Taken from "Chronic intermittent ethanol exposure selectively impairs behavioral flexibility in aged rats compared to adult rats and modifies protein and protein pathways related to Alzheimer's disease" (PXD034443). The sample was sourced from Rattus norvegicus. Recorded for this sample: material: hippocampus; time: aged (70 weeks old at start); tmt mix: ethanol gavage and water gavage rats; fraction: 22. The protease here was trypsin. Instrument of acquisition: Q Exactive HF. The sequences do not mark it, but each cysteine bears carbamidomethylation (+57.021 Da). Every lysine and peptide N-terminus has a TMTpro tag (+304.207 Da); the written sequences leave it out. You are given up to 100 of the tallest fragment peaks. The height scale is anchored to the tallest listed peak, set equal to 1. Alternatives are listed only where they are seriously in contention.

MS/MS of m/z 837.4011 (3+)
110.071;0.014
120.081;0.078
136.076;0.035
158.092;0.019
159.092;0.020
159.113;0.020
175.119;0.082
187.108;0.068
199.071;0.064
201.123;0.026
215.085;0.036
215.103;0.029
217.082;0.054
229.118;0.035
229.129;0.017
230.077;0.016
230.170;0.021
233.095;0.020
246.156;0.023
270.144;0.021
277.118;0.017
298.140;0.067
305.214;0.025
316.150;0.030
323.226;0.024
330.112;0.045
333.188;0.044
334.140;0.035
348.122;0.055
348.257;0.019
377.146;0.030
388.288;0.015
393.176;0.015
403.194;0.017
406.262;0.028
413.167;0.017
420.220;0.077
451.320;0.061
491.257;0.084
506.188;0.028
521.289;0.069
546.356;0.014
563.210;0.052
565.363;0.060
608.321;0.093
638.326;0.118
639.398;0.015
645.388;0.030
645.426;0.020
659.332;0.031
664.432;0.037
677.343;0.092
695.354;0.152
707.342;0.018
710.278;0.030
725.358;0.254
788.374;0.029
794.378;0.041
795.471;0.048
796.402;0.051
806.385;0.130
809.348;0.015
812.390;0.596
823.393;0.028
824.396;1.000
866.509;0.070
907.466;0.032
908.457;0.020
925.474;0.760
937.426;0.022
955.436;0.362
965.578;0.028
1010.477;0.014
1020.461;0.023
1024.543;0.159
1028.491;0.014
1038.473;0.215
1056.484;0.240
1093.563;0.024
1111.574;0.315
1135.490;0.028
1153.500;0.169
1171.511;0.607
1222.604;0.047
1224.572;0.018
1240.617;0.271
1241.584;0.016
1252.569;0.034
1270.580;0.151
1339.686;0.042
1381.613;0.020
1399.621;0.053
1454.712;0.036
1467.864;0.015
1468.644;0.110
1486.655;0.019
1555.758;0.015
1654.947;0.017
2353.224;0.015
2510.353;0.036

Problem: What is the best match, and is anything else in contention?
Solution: TDSSEMTDVESVISSFASSAR - 99%

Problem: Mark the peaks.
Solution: 120.081 = immonium F, 158.092 = y1-NH3, 159.113 = internal SV-CO, 175.119 = y1, 187.108 = internal SV, 199.071 = internal SE-H2O, 201.123 = internal IS, 215.085 = internal MT-H2O, 215.103 = internal DV, 217.082 = internal SE, 229.118 = internal VE, 229.129 = y2-NH3, 233.095 = internal MT, 246.156 = y2, 298.140 = internal TDV-H2O, 305.214 = tag ion, 316.150 = internal TDV, 330.112 = internal SEM-H2O, 333.188 = y3, 348.122 = internal SEM, 393.176 = internal SSFA, 403.194 = y4-NH3, 406.262 = b1, 420.220 = y4, 491.257 = y5, 521.289 = b2, 608.321 = b3, 638.326 = y6, 677.343 = b4-H2O, 695.354 = b4, 707.342 = y7-H2O, 725.358 = y7, 794.378 = y8-H2O, 796.402 = a5, 806.385 = b5-H2O, 812.390 = y8, 824.396 = b5, 907.466 = y9-H2O, 925.474 = y9, 937.426 = b6-H2O, 955.436 = b6, 1024.543 = y10, 1028.491 = a7, 1038.473 = b7-H2O, 1056.484 = b7, 1093.563 = y11-H2O, 1111.574 = y11, 1153.500 = b8-H2O, 1171.511 = b8, 1222.604 = y12-H2O, 1240.617 = y12, 1252.569 = b9-H2O, 1270.580 = b9, 1339.686 = y13, 1381.613 = b10-H2O, 1399.621 = b10, 1454.712 = y14, 1468.644 = b11-H2O, 1486.655 = b11, 1555.758 = y15

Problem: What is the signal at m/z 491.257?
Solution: You are looking at y5 at m/z 491.257, which corresponds to the last 5 residues (ASSAR), charge 1+.